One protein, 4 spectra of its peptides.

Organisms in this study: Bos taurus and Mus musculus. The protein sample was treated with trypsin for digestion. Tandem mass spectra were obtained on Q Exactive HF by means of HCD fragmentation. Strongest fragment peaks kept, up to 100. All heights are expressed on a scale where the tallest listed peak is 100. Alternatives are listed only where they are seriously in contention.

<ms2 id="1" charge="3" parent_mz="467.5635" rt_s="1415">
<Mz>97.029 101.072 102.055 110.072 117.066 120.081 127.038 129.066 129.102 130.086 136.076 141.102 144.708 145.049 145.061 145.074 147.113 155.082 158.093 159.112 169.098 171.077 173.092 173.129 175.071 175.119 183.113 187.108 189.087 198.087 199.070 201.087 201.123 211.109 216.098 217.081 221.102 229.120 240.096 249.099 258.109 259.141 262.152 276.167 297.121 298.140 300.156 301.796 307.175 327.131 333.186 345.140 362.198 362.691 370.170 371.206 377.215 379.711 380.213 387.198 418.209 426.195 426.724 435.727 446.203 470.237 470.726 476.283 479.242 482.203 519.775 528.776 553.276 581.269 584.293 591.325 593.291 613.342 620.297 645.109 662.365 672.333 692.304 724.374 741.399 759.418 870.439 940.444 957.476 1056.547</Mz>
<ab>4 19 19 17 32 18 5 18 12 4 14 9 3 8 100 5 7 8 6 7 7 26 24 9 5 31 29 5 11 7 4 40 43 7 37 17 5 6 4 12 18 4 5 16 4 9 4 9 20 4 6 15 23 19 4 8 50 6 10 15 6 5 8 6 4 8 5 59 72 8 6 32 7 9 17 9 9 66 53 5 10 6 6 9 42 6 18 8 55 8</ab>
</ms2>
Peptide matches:
1. SGAEVSEQHVTTR (very strong, 99%)
Assigned peaks: 101.072 is imm(Q), 102.055 is imm(E), 110.072 is imm(H), 117.066 is a2, 129.066 is GA internal, 145.061 is b2, 158.093 is y1-17, 159.112 is VS-28 internal, 169.098 is VS-18 internal, 173.092 is AE-28 internal, 173.129 is VT-28 internal, 175.119 is y1, 183.113 is VT-18 internal, 187.108 is VS internal, 189.087 is SE-28 internal, 198.087 is b3-18, 199.070 is SE-18 internal, 201.087 is AE internal, 201.123 is VT internal, 211.109 is EV-18 internal, 216.098 is b3, 217.081 is SE internal, 229.120 is EV internal, 240.096 is EQ-18 internal, 258.109 is EQ internal, 259.141 is y2-17, 276.167 is y2, 300.156 is AEV internal, 307.175 is y5^2, 327.131 is b4-18, 345.140 is b4, 362.198 is y6-18^2, 362.691 is y6-17^2, 371.206 is y6^2, 377.215 is y3, 426.195 is b5-18, 426.724 is y7-18^2, 435.727 is y7^2, 470.237 is y8-18^2, 470.726 is y8-17^2, 476.283 is y4, 479.242 is y8^2, 482.203 is SEQH internal, 519.775 is y9-18^2, 528.776 is y9^2, 584.293 is y10-18^2, 593.291 is y10^2, 613.342 is y5, 620.297 is y11-17^2, 724.374 is y6-17, 741.399 is y6, 870.439 is y7, 940.444 is y8-17, 957.476 is y8, 1056.547 is y9

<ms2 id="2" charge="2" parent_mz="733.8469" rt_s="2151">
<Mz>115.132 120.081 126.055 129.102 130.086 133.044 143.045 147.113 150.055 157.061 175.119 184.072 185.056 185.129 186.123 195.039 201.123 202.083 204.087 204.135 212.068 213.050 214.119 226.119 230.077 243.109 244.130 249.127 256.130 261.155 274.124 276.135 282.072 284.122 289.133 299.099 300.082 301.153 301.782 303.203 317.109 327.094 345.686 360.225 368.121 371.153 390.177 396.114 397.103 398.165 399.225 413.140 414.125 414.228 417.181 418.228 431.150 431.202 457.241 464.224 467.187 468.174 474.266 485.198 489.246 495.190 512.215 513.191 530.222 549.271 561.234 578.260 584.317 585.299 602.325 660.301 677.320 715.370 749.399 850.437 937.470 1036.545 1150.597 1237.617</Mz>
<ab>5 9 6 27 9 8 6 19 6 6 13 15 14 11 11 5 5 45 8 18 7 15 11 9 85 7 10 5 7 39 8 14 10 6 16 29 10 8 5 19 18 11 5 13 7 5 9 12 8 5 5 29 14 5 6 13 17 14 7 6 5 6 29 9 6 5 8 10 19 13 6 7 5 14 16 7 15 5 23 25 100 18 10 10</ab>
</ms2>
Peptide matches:
1. NDSNVSTFQNVNK (very strong, 99%)
Assigned peaks: 120.081 is imm(F), 129.102 is y1-18, 130.086 is y1-17, 147.113 is y1, 186.123 is NV-28 internal, 202.083 is a2, 212.068 is b2-18, 213.050 is b2-17, 214.119 is NV internal, 230.077 is b2, 243.109 is QN internal, 244.130 is y2-17, 261.155 is y2, 276.135 is FQ internal, 299.099 is b3-18, 300.082 is b3-17, 301.153 is SNV internal, 317.109 is b3, 360.225 is y3, 390.177 is FQN internal, 413.140 is b4-18, 414.125 is b4-17, 431.150 is b4, 457.241 is y4-17, 474.266 is y4, 489.246 is FQNV internal, 512.215 is b5-18, 513.191 is b5-17, 530.222 is b5, 585.299 is y5-17, 602.325 is y5, 749.399 is y6, 850.437 is y7, 937.470 is y8, 1036.545 is y9, 1150.597 is y10, 1237.617 is y11

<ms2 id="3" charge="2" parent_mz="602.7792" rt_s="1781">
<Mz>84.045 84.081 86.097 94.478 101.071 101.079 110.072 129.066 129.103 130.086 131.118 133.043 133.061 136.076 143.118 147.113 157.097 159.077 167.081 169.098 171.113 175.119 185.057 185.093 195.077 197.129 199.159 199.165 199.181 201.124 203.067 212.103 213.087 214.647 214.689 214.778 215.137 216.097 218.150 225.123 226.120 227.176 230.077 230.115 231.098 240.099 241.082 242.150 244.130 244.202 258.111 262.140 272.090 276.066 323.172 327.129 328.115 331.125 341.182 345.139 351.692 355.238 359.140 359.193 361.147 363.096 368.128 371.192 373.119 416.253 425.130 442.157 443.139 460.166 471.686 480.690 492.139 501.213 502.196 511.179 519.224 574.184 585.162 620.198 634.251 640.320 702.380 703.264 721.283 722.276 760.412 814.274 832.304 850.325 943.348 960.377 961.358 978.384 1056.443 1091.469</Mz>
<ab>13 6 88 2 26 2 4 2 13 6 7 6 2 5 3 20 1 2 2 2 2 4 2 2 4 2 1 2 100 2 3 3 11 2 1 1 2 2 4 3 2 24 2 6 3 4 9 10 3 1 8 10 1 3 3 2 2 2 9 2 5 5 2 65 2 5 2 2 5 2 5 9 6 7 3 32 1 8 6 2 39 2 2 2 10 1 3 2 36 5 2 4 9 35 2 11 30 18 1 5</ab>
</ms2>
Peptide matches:
1. LLQESDC(+57.02)PDK (very strong, 99%)
Assigned peaks: 84.045 is imm(E-18), 84.081 is imm(K-17), 86.097 is imm(L/I), 101.071 is imm(Q), 129.103 is y1-18, 130.086 is y1-17, 133.043 is imm(C(cam)), 147.113 is y1, 185.057 is SD-18 internal, 185.093 is PD-28 internal, 199.181 is a2, 203.067 is SD internal, 213.087 is PD internal, 227.176 is b2, 230.115 is QE-28 internal, 240.099 is QE-18 internal, 242.150 is LQ internal, 244.130 is y2-18, 258.111 is QE internal, 262.140 is y2, 276.066 is DC(+57.02) internal, 327.129 is QES-18 internal, 341.182 is y3-18, 345.139 is QES internal, 355.238 is b3, 359.193 is y3, 361.147 is y6^2, 363.096 is SDC(+57.02) internal, 371.192 is LQE internal, 373.119 is DC(+57.02)P internal, 460.166 is QESD internal, 480.690 is y8-18^2, 492.139 is ESDC(+57.02) internal, 501.213 is y4-18, 502.196 is y4-17, 519.224 is y4, 634.251 is y5, 721.283 is y6, 850.325 is y7, 960.377 is y8-18, 961.358 is y8-17, 978.384 is y8, 1091.469 is y9

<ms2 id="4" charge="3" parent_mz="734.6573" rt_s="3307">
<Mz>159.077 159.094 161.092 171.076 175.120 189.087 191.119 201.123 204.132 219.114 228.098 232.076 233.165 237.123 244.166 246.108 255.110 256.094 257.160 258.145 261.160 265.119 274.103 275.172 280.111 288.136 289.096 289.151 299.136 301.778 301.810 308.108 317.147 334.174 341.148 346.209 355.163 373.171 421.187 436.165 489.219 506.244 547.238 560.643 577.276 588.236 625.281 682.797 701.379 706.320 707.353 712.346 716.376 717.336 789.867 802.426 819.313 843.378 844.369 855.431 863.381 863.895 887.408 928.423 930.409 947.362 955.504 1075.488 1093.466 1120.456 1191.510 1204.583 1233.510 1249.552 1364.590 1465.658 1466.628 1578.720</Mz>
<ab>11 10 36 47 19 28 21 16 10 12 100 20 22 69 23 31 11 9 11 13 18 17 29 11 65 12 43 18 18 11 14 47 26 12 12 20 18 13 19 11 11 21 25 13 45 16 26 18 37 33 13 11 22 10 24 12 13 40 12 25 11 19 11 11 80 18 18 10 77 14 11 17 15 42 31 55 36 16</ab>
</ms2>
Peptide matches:
1. STGAC(+57.02)FLTDGVYSHEAC(+57.02)AQK (very strong, 99%)
Assigned peaks: 159.077 is TG internal, 161.092 is a2, 171.076 is b2-18, 189.087 is b2, 228.098 is b3-18, 232.076 is AC(+57.02) internal, 233.165 is FL-28 internal, 246.108 is b3, 256.094 is TDG-18 internal, 257.160 is y2-18, 258.145 is y2-17, 261.160 is FL internal, 274.103 is TDG internal, 275.172 is y2, 280.111 is C(+57.02)F-28 internal, 289.096 is GAC(+57.02) internal, 289.151 is a4, 299.136 is b4-18, 308.108 is C(+57.02)F internal, 317.147 is b4, 346.209 is y3, 373.171 is TDGV internal, 421.187 is C(+57.02)FL internal, 436.165 is GAC(+57.02)F internal, 506.244 is y4, 547.238 is y9^2, 577.276 is y5, 625.281 is y11^2, 682.797 is y12^2, 706.320 is y6, 789.867 is y14^2, 843.378 is y7, 930.409 is y8, 1093.466 is y9, 1249.552 is y11, 1364.590 is y12, 1578.720 is y14

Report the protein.
Oxygen-regulated protein 1 (Rp1, P56716, Mus musculus).